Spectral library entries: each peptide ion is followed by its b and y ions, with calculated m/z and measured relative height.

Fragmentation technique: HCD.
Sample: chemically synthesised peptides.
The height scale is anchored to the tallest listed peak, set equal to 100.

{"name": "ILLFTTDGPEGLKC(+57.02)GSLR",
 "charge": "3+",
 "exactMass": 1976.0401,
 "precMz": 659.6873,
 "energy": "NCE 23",
 "peak_mz": [175.119, 227.175, 340.259, 445.747, 487.328, 558.795, 587.306, 592.287, 644.819, 695.343, 720.382, 745.867, 801.913, 804.450, 819.401, 875.943, 890.488, 932.485, 1173.604],
 "h": [1, 57, 18, 1, 4, 1, 10, 1, 8, 18, 1, 52, 1, 1, 68, 100, 1, 10, 1],
 "annotation": ["y1", "b2", "b3", "y8++", "b4", "y10++", "y11++", "y5", "y12++", "y13++", "y6", "y14++", "b15++", "b7", "y15++", "y16++", "y8", "y17++", "y11"]}

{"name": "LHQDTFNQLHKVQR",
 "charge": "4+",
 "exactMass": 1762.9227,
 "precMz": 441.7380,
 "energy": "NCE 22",
 "peak_mz": [175.119, 247.622, 251.150, 260.833, 265.674, 298.145, 303.178, 303.519, 334.204, 341.533, 371.680, 379.209, 390.556, 390.746, 402.246, 424.239, 428.701, 454.775, 462.581, 492.730, 494.236, 505.267, 511.796, 530.341, 550.953, 585.331, 595.283, 635.854, 667.400, 693.368, 742.352, 780.484, 856.395],
 "h": [1, 2, 12, 1, 2, 10, 2, 1, 8, 7, 2, 3, 9, 14, 3, 4, 3, 15, 1, 1, 9, 6, 100, 3, 8, 34, 31, 3, 3, 1, 5, 2, 1],
 "annotation": ["y1", "b4++", "b2", "y6+++", "y4++", "b5++", "y2", "y7+++", "y5++", "y8+++", "b6++", "b3", "y9+++", "y6++", "y3", "y10+++", "b7++", "y7++", "y11+++", "b8++", "b4", "y12+++", "y8++", "y4", "y13+++", "y9++", "b5", "y10++", "y5", "y11++", "b6", "y6", "b7"]}

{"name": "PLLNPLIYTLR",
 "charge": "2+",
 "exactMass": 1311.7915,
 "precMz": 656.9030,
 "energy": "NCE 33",
 "peak_mz": [175.119, 211.144, 288.203, 324.228, 389.251, 438.271, 495.293, 535.324, 552.314, 665.398, 778.482, 875.535, 989.578, 1102.662, 1215.746],
 "h": [17, 100, 3, 35, 4, 41, 3, 3, 18, 13, 6, 76, 36, 30, 6],
 "annotation": ["y1", "b2", "y2", "b3", "y3", "b4", "y8++", "b5", "y4", "y5", "y6", "y7", "y8", "y9", "y10"]}

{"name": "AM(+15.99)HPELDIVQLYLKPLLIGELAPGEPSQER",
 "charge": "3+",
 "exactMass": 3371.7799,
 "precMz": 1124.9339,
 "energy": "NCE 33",
 "peak_mz": [175.119, 219.080, 227.099, 304.162, 356.139, 462.218, 511.752, 575.782, 582.234, 616.305, 632.324, 695.318, 713.855, 802.369, 810.345, 853.460, 899.422, 917.507, 923.429, 939.513, 970.459, 1022.498, 1083.543, 1150.556, 1212.585, 1237.690, 1263.640, 1269.607, 1382.691, 1426.703, 1495.775, 1509.332, 1539.788, 1705.912],
 "h": [16, 3, 7, 4, 39, 4, 15, 37, 5, 55, 22, 4, 9, 6, 13, 5, 100, 10, 24, 6, 37, 23, 21, 20, 13, 8, 19, 62, 32, 13, 16, 22, 13, 73],
 "annotation": ["y1", "b2", "b4++", "y2", "b3", "b8++", "b9++", "b10++", "b5", "y5", "b11++", "b6", "b12++", "y7", "b7", "y16++", "y8", "y17++", "b8", "b16++", "y9", "b9", "y10", "b10", "y11", "b22++", "b11", "y12", "y13", "b12", "y14", "y27++", "b13", "y16"]}

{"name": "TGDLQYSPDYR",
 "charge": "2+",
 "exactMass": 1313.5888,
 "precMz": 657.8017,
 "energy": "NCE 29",
 "peak_mz": [159.076, 175.119, 274.103, 319.151, 338.182, 387.187, 453.209, 464.712, 515.246, 521.254, 550.262, 607.278, 637.294, 678.309, 765.341, 800.357, 928.416, 1041.500, 1156.527, 1213.548],
 "h": [10, 11, 100, 1, 58, 22, 4, 3, 16, 5, 34, 1, 68, 6, 4, 93, 43, 8, 3, 2],
 "annotation": ["b2", "y1", "b3", "y5++", "y2", "b4", "y3", "y7++", "b5", "y8++", "y4", "y10++", "y5", "b6", "b7", "y6", "y7", "y8", "y9", "y10"]}

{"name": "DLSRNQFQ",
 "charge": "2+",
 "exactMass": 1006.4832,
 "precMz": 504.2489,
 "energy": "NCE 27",
 "peak_mz": [147.076, 229.118, 294.145, 316.150, 357.680, 422.203, 431.214, 446.735, 472.251, 536.246, 586.294, 692.347, 714.353, 779.379, 861.421],
 "h": [96, 30, 47, 3, 18, 4, 13, 4, 7, 2, 10, 10, 85, 96, 100],
 "annotation": ["y1", "b2", "y2", "b3", "b6++", "y3", "b7++", "y7++", "b4", "y4", "b5", "y5", "b6", "y6", "b7"]}

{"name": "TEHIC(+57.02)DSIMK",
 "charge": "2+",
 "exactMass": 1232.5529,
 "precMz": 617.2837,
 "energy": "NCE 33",
 "peak_mz": [147.113, 231.098, 278.153, 297.152, 368.156, 422.169, 478.269, 481.241, 502.239, 566.760, 593.296, 641.271, 753.327, 756.298, 843.330, 866.411, 956.414, 1003.470],
 "h": [58, 12, 39, 5, 59, 3, 15, 16, 100, 7, 8, 4, 35, 11, 18, 39, 13, 16],
 "annotation": ["y1", "b2", "y2", "y5++", "b3", "b7++", "y4", "b4", "y8++", "y9++", "y5", "b5", "y6", "b6", "b7", "y7", "b8", "y8"]}

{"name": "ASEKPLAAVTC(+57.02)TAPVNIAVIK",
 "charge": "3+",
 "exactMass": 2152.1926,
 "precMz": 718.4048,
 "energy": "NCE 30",
 "peak_mz": [147.113, 159.076, 260.197, 288.119, 349.198, 359.265, 384.716, 416.214, 427.279, 430.302, 434.250, 462.797, 484.774, 543.386, 564.790, 593.337, 615.313, 626.351, 643.860, 657.429, 697.388, 756.498, 768.425, 853.551, 862.456, 867.493, 924.588, 968.541, 1025.635, 1128.572, 1185.666, 1229.620, 1286.714, 1300.657],
 "h": [6, 2, 6, 1, 1, 4, 12, 3, 35, 7, 19, 6, 32, 3, 1, 2, 1, 5, 2, 9, 13, 5, 51, 100, 1, 37, 23, 9, 19, 1, 10, 1, 5, 3],
 "annotation": ["y1", "b2", "y2", "b3", "b7++", "y3", "b8++", "b4", "y8++", "y4", "b9++", "y9++", "b10++", "y5", "b11++", "y11++", "b12++", "b6", "y12++", "y6", "b7", "y7", "b8", "y8", "b17++", "b9", "y9", "b10", "y10", "b11", "y11", "b12", "y12", "b13"]}

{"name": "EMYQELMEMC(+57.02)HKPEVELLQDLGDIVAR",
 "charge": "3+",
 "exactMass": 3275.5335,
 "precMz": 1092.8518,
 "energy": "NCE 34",
 "peak_mz": [175.119, 246.156, 261.090, 345.224, 424.154, 458.309, 552.212, 573.336, 630.357, 681.255, 743.441, 794.339, 833.954, 858.468, 898.002, 966.531, 986.527, 1032.930, 1046.546, 1054.422, 1089.472, 1099.611, 1112.067, 1176.588, 1212.695, 1242.108, 1298.650, 1341.737, 1440.806, 1569.848, 1666.901, 1794.996],
 "h": [28, 15, 100, 11, 20, 86, 18, 11, 50, 24, 89, 11, 3, 56, 11, 6, 67, 2, 6, 3, 2, 49, 5, 9, 29, 13, 10, 26, 12, 4, 85, 9],
 "annotation": ["y1", "y2", "b2", "y3", "b3", "y4", "b4", "y5", "y6", "b5", "y7", "b6", "y15++", "y8", "y16++", "y17++", "y9", "b16++", "y18++", "b8", "b17++", "y10", "y19++", "y20++", "y11", "y21++", "y22++", "y12", "y13", "y14", "y15", "y16"]}